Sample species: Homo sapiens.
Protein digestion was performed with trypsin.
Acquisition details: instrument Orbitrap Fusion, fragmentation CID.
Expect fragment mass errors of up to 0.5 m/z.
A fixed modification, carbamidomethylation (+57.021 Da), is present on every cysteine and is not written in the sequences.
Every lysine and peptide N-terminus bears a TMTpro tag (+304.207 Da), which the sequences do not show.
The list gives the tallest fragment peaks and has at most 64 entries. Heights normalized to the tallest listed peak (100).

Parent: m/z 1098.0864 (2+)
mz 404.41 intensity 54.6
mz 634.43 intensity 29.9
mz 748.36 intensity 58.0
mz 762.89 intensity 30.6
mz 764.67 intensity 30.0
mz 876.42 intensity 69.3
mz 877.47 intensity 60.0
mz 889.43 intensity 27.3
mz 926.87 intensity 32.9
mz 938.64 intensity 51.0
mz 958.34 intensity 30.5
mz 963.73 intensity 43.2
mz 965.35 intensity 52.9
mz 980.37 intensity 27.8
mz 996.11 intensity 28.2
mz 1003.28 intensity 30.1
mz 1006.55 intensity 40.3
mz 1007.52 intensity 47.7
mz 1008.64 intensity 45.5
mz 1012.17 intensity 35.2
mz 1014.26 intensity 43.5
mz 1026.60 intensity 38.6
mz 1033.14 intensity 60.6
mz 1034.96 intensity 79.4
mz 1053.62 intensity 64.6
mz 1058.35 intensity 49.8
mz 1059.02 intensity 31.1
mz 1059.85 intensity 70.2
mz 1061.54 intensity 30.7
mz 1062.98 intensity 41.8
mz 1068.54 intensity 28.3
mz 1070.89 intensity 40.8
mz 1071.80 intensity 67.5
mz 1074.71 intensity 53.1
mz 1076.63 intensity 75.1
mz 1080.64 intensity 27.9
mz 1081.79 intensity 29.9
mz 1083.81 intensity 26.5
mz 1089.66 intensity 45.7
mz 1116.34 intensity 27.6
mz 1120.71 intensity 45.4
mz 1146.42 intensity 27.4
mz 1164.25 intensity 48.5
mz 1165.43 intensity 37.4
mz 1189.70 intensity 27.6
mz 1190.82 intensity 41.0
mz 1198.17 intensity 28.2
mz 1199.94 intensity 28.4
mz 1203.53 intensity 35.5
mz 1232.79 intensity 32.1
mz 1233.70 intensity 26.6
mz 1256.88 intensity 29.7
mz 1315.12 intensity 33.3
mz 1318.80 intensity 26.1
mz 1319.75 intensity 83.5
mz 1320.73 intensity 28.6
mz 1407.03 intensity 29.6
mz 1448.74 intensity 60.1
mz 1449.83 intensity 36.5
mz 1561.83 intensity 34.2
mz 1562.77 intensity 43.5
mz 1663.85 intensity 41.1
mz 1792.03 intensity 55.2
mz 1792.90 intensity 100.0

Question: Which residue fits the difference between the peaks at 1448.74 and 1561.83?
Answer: The observed gap, 113.09, agrees with the residue mass of leucine or isoleucine (L/I), 113.08.

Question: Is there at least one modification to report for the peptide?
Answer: No modification to report.

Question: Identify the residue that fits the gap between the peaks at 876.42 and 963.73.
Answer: That is a gap of 87.31, so it matches serine (S) (residue mass 87.03).

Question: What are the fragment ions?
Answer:
- y6, 748.36
- y8, 1006.55
- y10, 1232.79
- y11, 1319.75
- y12, 1448.74
- y13, 1561.83
- y15, 1792.03
- b1, 404.41
- b3, 634.43
- b5, 876.42
- b6, 963.73
- b7, 1076.63
- b8, 1189.70
- b9, 1318.80
- y10 13C, 1233.70
- y11 13C, 1320.73
- y12 13C, 1449.83

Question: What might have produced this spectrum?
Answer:
1) VTELESLLEETQAICR	99%

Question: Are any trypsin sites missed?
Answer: Count: 0.

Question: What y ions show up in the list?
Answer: y6, y8, y10, y11, y12, y13 and y15.